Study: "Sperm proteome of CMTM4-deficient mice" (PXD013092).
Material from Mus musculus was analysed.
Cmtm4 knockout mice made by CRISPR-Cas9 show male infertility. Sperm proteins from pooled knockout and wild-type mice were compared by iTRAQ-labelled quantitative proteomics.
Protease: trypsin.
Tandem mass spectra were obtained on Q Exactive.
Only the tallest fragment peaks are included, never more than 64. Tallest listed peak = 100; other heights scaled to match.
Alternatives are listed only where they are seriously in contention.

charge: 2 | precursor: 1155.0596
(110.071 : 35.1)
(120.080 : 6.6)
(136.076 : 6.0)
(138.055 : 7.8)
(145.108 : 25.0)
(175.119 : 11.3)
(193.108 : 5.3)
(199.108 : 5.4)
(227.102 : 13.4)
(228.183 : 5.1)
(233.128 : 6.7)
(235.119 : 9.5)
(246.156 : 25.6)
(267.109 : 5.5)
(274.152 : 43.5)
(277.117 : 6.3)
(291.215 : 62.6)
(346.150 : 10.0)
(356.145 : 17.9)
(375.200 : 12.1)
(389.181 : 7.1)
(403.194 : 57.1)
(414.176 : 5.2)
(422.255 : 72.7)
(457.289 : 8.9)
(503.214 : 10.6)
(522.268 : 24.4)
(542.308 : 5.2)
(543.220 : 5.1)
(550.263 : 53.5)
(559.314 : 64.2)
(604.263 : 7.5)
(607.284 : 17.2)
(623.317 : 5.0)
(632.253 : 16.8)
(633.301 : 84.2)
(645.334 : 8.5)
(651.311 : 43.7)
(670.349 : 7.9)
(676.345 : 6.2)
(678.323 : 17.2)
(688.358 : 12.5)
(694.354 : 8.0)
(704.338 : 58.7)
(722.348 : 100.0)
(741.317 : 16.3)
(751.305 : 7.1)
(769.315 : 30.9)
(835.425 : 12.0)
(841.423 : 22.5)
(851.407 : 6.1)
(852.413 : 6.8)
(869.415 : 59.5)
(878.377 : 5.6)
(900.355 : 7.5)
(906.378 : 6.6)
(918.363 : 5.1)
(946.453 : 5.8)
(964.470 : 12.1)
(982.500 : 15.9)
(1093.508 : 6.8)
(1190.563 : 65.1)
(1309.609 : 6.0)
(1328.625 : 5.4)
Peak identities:
110.07 Imm-H
120.08 Imm-F
145.11 cleaved tag
199.11 int PE-CO
227.10 int PE
235.12 int HP
246.16 a1
267.11 int EH
274.15 b1
277.12 int EF
291.22 y1
356.15 int PEE
375.20 a2
403.19 b2
414.18 int FEH
422.26 y2
503.21 int PEEF
522.27 a3
543.22 int EFEH
550.26 b3
559.31 y3
623.32 a4
632.25 int PEEFE
633.30 b4-H2O
651.31 b4
670.35 y4-H2O
688.36 y4
694.35 a5
704.34 b5-H2O
722.35 b5
769.32 int PEEFEH
835.43 y5
841.42 a6
851.41 b6-H2O
869.42 b6
946.45 y6-H2O
964.47 y6
982.50 b7
1093.51 y7
1190.56 y8
1309.61 y9-H2O
Best match: (+144.10)-EEFTAFLHPEEFEHMK(+144.10) [0.99]
Mods: an iTRAQ 4-plex tag on the N-terminus and an iTRAQ 4-plex tag on K16
Formula: C101[13C]6H153N23[15N]2O30S
Calculated mass: 2308.1078 Da
Precursor mass error: -1.4 ppm
Intensity explained: 86%
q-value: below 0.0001
Source protein: Reticulocalbin-1 (Rcn1, Q05186)
Residues: 183-198
Neutral mass: 2308.105 Da